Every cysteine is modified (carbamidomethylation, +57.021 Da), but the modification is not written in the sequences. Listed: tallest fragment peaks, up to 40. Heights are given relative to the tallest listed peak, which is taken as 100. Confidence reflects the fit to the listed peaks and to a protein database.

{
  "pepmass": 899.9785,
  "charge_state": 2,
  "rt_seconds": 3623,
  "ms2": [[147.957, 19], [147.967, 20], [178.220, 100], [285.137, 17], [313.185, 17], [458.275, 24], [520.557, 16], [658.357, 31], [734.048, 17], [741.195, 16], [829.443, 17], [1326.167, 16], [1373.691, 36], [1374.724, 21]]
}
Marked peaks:
313.185	b4
458.275	y4
658.357	y6
1373.691	y12
Proposed peptides: {"AAAVLGMDK(+114.04)AVAEPVSR": "good"}
PTMs: a diglycine remnant of ubiquitin on K9
Formula: C76H131N23O25S
Calculated mass: 1797.9407 Da
Intensity explained: 29%
Cleavages seen: 4 of 16
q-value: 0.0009
Neutral mass: 1797.942 Da
Order not fixed by the main ion series: A1-V4, G6-V11, A12-E13, P14-R17

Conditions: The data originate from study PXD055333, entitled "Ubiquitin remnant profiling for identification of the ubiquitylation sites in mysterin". organism=Homo sapiens. Sample conditions: strain: HEK293T; material: cells; genotype: mysterin RING finger mutant (H4014N) overexpression; extract: K-ε-GG ubiquitin remnant peptide enrichment. Peptides were produced with trypsin as the protease. For these measurements the instrument was Orbitrap Fusion Lumos and fragmentation was done by HCD.